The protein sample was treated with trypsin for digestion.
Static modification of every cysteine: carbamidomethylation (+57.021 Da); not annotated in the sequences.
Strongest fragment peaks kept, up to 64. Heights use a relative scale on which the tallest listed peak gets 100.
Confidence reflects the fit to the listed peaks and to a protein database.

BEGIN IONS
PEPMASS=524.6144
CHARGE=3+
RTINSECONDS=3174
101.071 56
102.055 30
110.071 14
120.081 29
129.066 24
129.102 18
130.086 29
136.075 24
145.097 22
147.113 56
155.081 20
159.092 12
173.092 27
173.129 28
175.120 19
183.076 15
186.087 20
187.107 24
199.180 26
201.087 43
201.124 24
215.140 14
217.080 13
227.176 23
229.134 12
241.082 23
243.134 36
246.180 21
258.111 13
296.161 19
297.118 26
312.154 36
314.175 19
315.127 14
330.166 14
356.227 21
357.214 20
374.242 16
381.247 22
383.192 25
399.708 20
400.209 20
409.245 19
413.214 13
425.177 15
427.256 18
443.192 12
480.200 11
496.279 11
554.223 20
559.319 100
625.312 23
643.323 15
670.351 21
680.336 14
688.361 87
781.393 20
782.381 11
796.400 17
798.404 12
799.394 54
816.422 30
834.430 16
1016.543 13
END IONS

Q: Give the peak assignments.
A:
559.32	y5
688.36	y6
147.11	y1
101.07	imm Q
799.39	y7-NH3
201.09	b2
312.15	internal LES-H2O
243.13	internal LE
816.42	y7
102.06	a1
130.09	y1-NH3
173.13	internal SL-CO
173.09	a2
199.18	internal LL-CO
201.12	internal SL
227.18	internal LL
625.31	b6-H2O
670.35	y6-H2O
356.23	y3-H2O
246.18	y2
357.21	y3-NH3
400.21	y7-H2O++ isotope
399.71	y7-H2O++
186.09	internal GQ
296.16	b3-H2O
409.25	b4-H2O
314.18	b3
129.10	y1-H2O
427.26	b4
374.24	y3
643.32	b6
183.08	b2-H2O
215.14	internal LE-CO
330.17	internal LES
258.11	internal QE
217.08	internal ES
1016.54	y9
413.21	internal GQQV
443.19	internal QEGQ
798.40	y7-H2O

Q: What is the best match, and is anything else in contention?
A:
#1 EALLESLQEGQQVK | 99%

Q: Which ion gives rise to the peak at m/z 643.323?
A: You are looking at b6 at m/z 643.323, which corresponds to the first 6 residues (EALLES), charge 1+.

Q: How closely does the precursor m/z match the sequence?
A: Compared with the calculated m/z (524.6140), the error amounts to +0.7 ppm.

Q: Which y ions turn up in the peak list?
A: y1, y2, y3, y5, y6, y7 and y9.

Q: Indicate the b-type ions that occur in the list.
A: b2, b3, b4 and b6.